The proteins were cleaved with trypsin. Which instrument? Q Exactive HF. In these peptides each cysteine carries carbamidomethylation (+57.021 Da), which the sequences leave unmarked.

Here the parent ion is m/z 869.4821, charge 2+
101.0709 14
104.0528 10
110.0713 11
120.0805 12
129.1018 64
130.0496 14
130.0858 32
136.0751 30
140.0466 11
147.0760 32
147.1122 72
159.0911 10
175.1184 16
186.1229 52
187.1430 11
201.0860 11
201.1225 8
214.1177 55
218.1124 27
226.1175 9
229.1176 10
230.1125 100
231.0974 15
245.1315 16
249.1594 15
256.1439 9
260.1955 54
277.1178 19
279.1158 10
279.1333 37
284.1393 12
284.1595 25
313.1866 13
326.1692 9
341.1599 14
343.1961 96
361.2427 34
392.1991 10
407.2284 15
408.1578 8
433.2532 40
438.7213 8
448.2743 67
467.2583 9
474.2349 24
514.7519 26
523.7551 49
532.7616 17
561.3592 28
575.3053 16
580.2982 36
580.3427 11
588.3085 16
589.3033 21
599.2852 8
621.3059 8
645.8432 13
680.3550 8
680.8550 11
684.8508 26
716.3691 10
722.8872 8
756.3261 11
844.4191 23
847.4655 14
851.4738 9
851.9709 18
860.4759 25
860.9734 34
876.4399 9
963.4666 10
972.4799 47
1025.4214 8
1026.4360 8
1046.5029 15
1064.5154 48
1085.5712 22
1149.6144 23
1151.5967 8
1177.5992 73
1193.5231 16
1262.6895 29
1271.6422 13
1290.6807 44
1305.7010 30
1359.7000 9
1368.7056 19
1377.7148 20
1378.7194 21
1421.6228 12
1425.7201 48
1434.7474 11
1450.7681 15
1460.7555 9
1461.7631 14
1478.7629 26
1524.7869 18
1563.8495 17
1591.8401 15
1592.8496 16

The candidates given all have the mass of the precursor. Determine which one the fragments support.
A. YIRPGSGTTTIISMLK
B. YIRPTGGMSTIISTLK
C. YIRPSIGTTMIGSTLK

B fits best. Compare the matched b and y ions: 6 for A, 19 for B and 11 for C.

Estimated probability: 0.99
Fragment annotation:
m/z 104.0528: Imm-M
m/z 129.1018: y1-H2O+
m/z 130.0858: y1-NH3+
m/z 136.0751: Imm-Y
m/z 147.1122: y1+
m/z 201.1225: int. IS
m/z 249.1594: a2+
m/z 260.1955: y2+
m/z 361.2427: y3+
m/z 433.2532: b3+
m/z 438.7213: b8++
m/z 448.2743: y4+
m/z 523.7551: b10-H2O++
m/z 532.7616: b10++
m/z 561.3592: y5+
m/z 580.2982: b11-H2O++
m/z 589.3033: b11++
m/z 645.8432: b12++
m/z 680.3550: b13-H2O++
m/z 680.8550: b13-H2O++ isotope
m/z 722.8872: y14-NH3++
m/z 860.4759: precursor-H2O++
m/z 860.9734: precursor-H2O++ isotope
m/z 876.4399: b8+
m/z 963.4666: b9+
m/z 1046.5029: b10-H2O+
m/z 1064.5154: b10+
m/z 1177.5992: b11+
m/z 1262.6895: a12+
m/z 1290.6807: b12+
m/z 1305.7010: y13+
m/z 1359.7000: b13-H2O+
m/z 1377.7148: b13+
m/z 1378.7194: b13+ isotope
m/z 1450.7681: a14+
m/z 1460.7555: b14-H2O+
m/z 1461.7631: b14-H2O+ isotope
m/z 1478.7629: b14+
m/z 1563.8495: a15+
m/z 1591.8401: b15+
m/z 1592.8496: b15+ isotope